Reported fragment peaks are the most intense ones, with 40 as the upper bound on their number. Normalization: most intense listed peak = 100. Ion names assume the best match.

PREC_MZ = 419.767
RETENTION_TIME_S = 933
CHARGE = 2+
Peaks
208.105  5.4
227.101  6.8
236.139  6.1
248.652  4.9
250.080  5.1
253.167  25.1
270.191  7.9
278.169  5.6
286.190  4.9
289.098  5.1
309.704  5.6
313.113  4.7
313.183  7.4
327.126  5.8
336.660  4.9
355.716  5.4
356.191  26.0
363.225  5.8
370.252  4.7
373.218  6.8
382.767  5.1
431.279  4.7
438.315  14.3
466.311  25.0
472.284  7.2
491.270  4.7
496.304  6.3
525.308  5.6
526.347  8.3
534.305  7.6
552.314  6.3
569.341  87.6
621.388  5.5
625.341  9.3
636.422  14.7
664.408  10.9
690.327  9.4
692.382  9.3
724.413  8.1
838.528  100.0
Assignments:
838.528	parent
569.341	y5
356.191	y3-NH3
253.167	b2-NH3
466.311	b4
438.315	a4
664.408	b6
270.191	b2
472.284	y4
373.218	y3
552.314	y5-NH3
363.225	y6++
Ranked matches:
1. LRPVPTR (confidence 99%)
Elemental formula: C37H67N13O9
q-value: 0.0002
Taxon: Caulobacter vibrioides

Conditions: The sample material stems from Caulobacter vibrioides NA1000. Sample conditions: strain: NA1000; material: whole cells. The protein sample was treated with trypsin for digestion. The instrument was timsTOF Pro.